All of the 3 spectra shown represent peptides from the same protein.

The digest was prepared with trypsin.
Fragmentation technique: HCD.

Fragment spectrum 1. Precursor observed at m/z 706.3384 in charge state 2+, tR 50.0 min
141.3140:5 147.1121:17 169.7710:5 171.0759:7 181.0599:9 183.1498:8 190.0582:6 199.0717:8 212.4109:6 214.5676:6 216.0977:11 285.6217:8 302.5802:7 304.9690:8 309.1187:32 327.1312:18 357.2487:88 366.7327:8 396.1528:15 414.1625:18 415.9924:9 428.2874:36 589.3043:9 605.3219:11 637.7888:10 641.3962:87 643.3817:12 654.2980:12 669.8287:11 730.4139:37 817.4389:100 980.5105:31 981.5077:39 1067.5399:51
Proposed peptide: ESQSYSSSQAPLK
Confidence: 0.99
Fragment matches: y1 (147.1121); y3 (357.2487); y4 (428.2874); y6 (643.3817); y7 (730.4139); y8 (817.4389); y9 (980.5105); y10 (1067.5399); y11-18^2+ (589.3043); b2-18 (199.0717); b3-18 (327.1312); b4-18 (414.1625); int(SQ) (216.0977); y9 isotope (981.5077)

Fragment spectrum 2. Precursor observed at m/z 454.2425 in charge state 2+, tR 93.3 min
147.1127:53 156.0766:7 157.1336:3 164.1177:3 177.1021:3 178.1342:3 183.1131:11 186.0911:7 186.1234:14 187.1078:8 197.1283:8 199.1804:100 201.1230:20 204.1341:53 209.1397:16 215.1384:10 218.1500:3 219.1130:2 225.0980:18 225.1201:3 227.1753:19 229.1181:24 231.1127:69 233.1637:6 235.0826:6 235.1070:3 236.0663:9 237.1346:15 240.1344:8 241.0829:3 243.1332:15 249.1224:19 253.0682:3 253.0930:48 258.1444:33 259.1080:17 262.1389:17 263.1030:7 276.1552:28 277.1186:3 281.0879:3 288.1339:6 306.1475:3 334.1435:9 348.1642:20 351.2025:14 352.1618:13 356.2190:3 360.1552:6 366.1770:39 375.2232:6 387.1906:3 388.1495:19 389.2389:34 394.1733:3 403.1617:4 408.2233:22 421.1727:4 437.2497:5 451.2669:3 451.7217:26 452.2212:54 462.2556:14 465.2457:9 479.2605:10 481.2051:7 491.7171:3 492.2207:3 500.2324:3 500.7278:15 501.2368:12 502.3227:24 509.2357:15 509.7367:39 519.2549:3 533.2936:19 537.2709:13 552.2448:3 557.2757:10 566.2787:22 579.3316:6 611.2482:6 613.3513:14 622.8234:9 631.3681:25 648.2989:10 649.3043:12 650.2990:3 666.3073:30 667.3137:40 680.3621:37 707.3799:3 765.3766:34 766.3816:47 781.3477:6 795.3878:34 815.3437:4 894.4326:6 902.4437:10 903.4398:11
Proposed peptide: EFELLEK
Confidence: 0.99
Fragment matches: y1 (147.1127); y2 (276.1552); y3 (389.2389); y4 (502.3227); y5 (631.3681); b2 (277.1186); y2-18 (258.1444); y5-18 (613.3513); b2-18 (259.1080); b3-18 (388.1495); b4-18 (501.2368); a2 (249.1224)

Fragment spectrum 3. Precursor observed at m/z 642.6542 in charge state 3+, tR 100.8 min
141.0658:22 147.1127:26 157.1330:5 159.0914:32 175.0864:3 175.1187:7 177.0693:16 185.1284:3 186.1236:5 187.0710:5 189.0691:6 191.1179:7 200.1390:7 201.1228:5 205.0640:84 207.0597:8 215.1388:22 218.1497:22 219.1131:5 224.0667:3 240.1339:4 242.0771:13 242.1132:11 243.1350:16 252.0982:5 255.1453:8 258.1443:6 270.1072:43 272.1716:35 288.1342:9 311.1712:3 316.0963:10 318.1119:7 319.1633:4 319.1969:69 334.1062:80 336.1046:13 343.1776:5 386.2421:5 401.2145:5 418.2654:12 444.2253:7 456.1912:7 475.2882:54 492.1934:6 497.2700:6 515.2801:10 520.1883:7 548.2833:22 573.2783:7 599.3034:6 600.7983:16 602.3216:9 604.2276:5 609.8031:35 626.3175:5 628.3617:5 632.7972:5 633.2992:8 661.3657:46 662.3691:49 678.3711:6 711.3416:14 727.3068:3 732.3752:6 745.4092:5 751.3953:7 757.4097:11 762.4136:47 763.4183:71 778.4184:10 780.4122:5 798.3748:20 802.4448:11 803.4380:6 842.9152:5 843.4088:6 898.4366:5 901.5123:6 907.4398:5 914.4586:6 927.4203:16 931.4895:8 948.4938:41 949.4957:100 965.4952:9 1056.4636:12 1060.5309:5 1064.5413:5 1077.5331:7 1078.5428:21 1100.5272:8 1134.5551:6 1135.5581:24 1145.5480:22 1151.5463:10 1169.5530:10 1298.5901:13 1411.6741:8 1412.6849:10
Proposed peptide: IESGKLELEESYFEPR
Confidence: 0.99
Fragment matches: y1 (175.1187); y2 (272.1716); y3 (401.2145); y4 (548.2833); y5 (711.3416); y6 (798.3748); y7 (927.4203); y8 (1056.4636); y9 (1169.5530); y10 (1298.5901); y11 (1411.6741); b2 (243.1350); b5 (515.2801); b5^2+ (258.1443); b6 (628.3617); b7 (757.4097); y2-17 (255.1453); y9-18 (1151.5463); b5-18 (497.2700); b11-18^2+ (599.3034); a2 (215.1388); y11 isotope (1412.6849)
Probable co-eluting peptide: M[+15.9949]GEWTWGVTAK, 2+, precursor 641.30. Ions: y1 (147.1127); b2 (205.0640); y2 (218.1497); y3 (319.1969); b3 (334.1062); y4 (418.2654); y5 (475.2882); b4 (520.1883); y6 (661.3657); y7 (762.4136); y8 (948.4938); y9 (1077.5331); y10 (1134.5551)

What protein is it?
Sensory/regulatory protein RpfC (B9G79_02315, A0A1Z3N4T4, Bdellovibrio bacteriovorus).

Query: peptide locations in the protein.
EFELLEK (91-97), IESGKLELEESYFEPR (294-309), ESQSYSSSQAPLK (472-484).

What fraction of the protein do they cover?
The peptides cover 36 of the 734 residues, i.e. 5%.